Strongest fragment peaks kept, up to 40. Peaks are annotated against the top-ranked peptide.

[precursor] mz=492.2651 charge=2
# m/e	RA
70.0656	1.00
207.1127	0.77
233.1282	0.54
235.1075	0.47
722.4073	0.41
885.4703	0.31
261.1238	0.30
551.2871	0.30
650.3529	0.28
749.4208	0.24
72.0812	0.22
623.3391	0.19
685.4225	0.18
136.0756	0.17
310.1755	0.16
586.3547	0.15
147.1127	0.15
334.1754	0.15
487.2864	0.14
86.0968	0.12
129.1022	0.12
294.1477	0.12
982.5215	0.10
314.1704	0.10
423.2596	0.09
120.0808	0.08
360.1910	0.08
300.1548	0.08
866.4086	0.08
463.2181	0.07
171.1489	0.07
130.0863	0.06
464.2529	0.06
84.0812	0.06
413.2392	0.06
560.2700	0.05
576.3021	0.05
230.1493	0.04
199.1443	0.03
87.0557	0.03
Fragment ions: 72.08 (V immonium), 84.08 (K-NH3 immonium), 86.10 (L/I immonium), 120.08 (F immonium), 129.10 (y1-H2O), 130.09 (y1-NH3), 147.11 (y1), 207.11 (a2), 230.15 (y2-CH4SO), 235.11 (b2), 294.15 (y2), 334.18 (b3), 464.25 (y4), 487.29 (y5-CH4SO), 551.29 (y5), 586.35 (y6-CH4SO), 650.35 (y6), 685.42 (y7-CH4SO), 749.42 (y7)
Putative peptide: SFVVSGIM[Oxidation]K
Confidence: high
Modified residues: oxidation on M8
Formula: C44H74N10O13S
Theoretical neutral mass: 982.5158 Da
Precursor mass error: -0.1 ppm
Share of listed intensity explained: 49%
Bond coverage: 6 of 8
Source protein: ABC efflux transporter, FtsX-domain permease protein (NVIE_028560, A0A060HPR4)
Location: 199-207
Neutral mass: 982.516 Da
Residues whose order the peaks leave open: S1-F2, G6-I7

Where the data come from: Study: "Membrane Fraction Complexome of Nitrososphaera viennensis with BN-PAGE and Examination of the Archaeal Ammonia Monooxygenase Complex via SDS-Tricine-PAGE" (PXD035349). Sample organism: Nitrososphaera viennensis EN76. Protease: trypsin. Data acquired on Q Exactive HF. Fragments with a clear isotope pattern were recalculated as singly charged ions.